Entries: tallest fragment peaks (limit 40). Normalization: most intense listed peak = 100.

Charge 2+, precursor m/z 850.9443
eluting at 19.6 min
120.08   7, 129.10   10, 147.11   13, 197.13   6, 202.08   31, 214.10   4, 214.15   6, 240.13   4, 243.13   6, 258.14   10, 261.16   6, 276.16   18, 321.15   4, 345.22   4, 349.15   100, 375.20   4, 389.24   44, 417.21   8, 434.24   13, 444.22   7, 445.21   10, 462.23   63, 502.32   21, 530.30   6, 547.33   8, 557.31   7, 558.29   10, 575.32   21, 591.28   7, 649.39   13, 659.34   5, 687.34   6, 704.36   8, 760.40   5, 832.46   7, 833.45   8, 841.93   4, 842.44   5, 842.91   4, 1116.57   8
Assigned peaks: 147.11 -> y1 +K | 760.40 -> y6 | 1116.57 -> y9 +DQL | 129.10 -> y1-H2O | 214.15 -> a2 | 841.93 -> prec-H2O(2+) | 842.44 -> prec-NH3(2+)
What it could be:
* QLETIDQLHLEYAK: tentative, 60%

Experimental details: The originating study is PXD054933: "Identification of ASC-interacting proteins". Sampled organism(s): Mus musculus. Recorded for this sample: material: bone marrow-derived macrophages; genotype: wild type; treatment: LPS plus ATP; dose: LPS 500 ng/mL, ATP 5 mM; extract: anti-ASC immunoprecipitation. Proteins were proteolysed with trypsin. MS2 spectra: HCD, acquired on Q Exactive HF.